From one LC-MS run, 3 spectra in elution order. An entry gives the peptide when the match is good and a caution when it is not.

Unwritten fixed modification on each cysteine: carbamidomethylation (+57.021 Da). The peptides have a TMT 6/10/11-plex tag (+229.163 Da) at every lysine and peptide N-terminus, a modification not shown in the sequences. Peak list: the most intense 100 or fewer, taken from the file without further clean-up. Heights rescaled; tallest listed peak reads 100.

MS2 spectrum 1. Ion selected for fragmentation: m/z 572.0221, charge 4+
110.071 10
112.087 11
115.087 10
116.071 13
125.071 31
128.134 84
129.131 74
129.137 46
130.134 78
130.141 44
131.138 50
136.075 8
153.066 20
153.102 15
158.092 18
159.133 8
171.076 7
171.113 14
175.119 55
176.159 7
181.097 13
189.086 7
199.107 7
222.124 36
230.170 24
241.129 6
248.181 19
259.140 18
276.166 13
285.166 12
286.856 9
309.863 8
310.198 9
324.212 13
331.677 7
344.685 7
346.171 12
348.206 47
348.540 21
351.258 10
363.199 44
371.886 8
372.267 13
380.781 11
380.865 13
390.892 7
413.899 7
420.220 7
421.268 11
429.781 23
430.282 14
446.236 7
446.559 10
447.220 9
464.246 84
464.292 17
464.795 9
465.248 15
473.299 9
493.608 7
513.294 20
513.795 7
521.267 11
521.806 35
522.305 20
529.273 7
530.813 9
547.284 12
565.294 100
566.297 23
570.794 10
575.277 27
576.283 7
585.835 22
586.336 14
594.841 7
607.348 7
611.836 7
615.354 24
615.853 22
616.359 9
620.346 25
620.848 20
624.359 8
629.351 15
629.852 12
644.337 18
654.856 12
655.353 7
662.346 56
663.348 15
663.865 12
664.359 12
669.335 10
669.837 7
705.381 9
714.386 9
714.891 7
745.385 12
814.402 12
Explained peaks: 175.119 y1 +R, 276.166 y2 +T, 363.199 y3 +S, 464.246 y4 +T, 565.294 y5 +T, 662.346 y6 +P, 331.677 y6^2, 372.267 b2^2 +KR, 429.781 b3^2 +D, 286.856 b3^3, 380.865 b5^3 +S(ph)D, 158.092 y1-NH3, 259.140 y2-NH3, 346.171 y3-NH3, 446.236 y4-H2O, 447.220 y4-NH3, 547.284 y5-H2O, 644.337 y6-H2O, 745.385 y7-H3PO4, 421.268 b3-NH3^2, 464.292 b4-H3PO4^2, 521.806 b5-H3PO4^2, 585.835 b7-H3PO4^2, 629.351 b8-H3PO4^2, 669.335 b8-H2O^2, 171.076 int(TS-H2O), 171.113 int(PT-CO), 181.097 int(PT-H2O), 189.086 int(TS), 199.107 int(PT), 112.087 immonium R-NH3, 230.170 intact tag, 128.134 reporter, 129.131 reporter, 129.137 reporter, 130.134 reporter, 130.141 reporter, 131.138 reporter, 430.282 b3^2 M+1, 464.795 b4-H3PO4^2 M+1, 465.248 y4 M+1, 522.305 b5-H3PO4^2 M+1, 566.297 y5 M+1, 586.336 b7-H3PO4^2 M+1, 629.852 b8-H3PO4^2 M+1, 663.348 y6 M+1, 669.837 b8-H2O^2 M+1
Sequence: KRDS(ph)DAGSST(ph)PTTSTR (fairly high)
Species: Homo sapiens
Precursor neutral mass: 2284.059 Da
Residues the ladder does not order: K1-R2, S4-D5, A6-T10

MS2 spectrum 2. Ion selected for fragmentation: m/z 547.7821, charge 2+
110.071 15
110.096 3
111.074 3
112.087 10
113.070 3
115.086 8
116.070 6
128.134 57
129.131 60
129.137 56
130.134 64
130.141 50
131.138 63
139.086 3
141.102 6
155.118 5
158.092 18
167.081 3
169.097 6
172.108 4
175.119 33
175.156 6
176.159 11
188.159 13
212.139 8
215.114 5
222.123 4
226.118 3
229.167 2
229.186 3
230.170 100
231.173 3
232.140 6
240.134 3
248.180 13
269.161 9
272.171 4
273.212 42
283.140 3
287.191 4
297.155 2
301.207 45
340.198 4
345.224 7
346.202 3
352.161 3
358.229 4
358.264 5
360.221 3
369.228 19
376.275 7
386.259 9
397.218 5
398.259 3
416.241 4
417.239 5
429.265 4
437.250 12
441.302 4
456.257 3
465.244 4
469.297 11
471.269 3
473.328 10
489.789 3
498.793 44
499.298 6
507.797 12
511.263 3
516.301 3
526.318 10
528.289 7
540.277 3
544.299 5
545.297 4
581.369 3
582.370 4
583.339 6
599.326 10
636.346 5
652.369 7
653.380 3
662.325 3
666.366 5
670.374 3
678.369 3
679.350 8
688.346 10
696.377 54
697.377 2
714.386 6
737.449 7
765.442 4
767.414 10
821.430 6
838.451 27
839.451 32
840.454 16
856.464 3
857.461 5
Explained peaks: 175.119 y1 +R, 232.140 y2 +G, 345.224 y3 +L, 301.207 b1 +A, 398.259 b2 +P, 469.297 b3 +A, 526.318 b4 +G, 583.339 b5 +G, 158.092 y1-NH3, 215.114 y2-NH3, 471.269 y5-H3PO4, 528.289 y6-H3PO4, 599.326 y7-H3PO4, 696.377 y8-H3PO4, 765.442 b7-H3PO4, 273.212 a1, 441.302 a3, 498.793 parent-H3PO4^2, 226.118 int(PAG), 283.140 int(PAGG), 112.087 immonium R-NH3, 230.170 intact tag, 128.134 reporter, 129.131 reporter, 129.137 reporter, 130.134 reporter, 130.141 reporter, 131.138 reporter, 231.173 intact tag M+1, 499.298 parent-H3PO4^2 M+1, 697.377 y8-H3PO4 M+1
Sequence: APAGGS(ph)LGR (high)
Species: Homo sapiens
Precursor neutral mass: 1093.550 Da
Residues the ladder does not order: none

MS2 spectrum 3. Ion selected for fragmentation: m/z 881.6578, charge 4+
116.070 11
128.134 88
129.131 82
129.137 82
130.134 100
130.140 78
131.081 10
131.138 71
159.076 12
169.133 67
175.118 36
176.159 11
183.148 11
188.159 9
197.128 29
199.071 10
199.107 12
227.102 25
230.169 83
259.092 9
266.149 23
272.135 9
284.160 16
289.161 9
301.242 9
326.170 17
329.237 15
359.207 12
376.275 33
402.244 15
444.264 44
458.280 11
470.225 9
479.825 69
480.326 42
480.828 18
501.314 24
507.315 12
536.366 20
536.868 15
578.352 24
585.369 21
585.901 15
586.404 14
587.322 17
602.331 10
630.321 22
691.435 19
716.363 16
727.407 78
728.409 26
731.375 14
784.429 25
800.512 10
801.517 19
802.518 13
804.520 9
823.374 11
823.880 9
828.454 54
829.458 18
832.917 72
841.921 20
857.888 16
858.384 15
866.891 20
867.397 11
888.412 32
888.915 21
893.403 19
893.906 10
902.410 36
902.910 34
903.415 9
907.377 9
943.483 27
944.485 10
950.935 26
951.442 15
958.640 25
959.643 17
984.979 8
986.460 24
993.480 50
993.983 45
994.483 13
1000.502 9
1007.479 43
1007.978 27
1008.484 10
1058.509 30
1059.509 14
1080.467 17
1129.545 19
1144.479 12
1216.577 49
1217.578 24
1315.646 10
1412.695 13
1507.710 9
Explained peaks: 175.118 y1 +R, 289.161 y2 +N, 402.244 y3 +L, 501.314 y4 +V, 727.407 y6 +PE, 828.454 y7 +T, 943.483 y8 +D, 1058.509 y9 +D, 1129.545 y10 +A, 1216.577 y11 +S, 1315.646 y12 +V, 1412.695 y13 +P, 329.237 b1 +V, 444.264 b2 +D, 731.375 b5 +GET, 272.135 y2-NH3, 986.460 b8-H3PO4, 823.374 b14-H3PO4^2, 866.891 b15-H3PO4^2, 902.410 b16-H3PO4^2, 950.935 b17-H3PO4^2, 1007.479 b18-H3PO4^2, 301.242 a1, 266.149 int(PVS-H2O), 284.160 int(PVS), 326.170 int(PEV), 470.225 int(PVSAD), 230.169 intact tag, 128.134 reporter, 129.131 reporter, 129.137 reporter, 130.134 reporter, 130.140 reporter, 131.138 reporter, 728.409 y6 M+1, 823.880 b14-H3PO4^2 M+1, 829.458 y7 M+1, 867.397 b15-H3PO4^2 M+1, 902.910 b16-H3PO4^2 M+1, 903.415 b16-H3PO4^2 M+2, 944.485 y8 M+1, 951.442 b17-H3PO4^2 M+1, 1007.978 b18-H3PO4^2 M+1, 1008.484 b18-H3PO4^2 M+2, 1059.509 y9 M+1, 1217.578 y11 M+1
Sequence: VDGETAS(ph)DSESRAESAPLPVSADDTPEVLNR (low) or VDGETASDS(ph)ESRAESAPLPVSADDTPEVLNR (very low) or VDGETASDSES(ph)RAESAPLPVSADDTPEVLNR (very low) or VDGET(ph)ASDSESRAESAPLPVSADDTPEVLNR (very low)
Localization is not certain.
Species: Homo sapiens
Precursor neutral mass: 3522.602 Da

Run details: Biological source: Homo sapiens. Experimental condition: strain: KKU-213; material: biliary tract cancer cells; extract: IMAC phosphopeptide enrichment. The proteins had been digested by trypsin. MS/MS acquired on Q Exactive.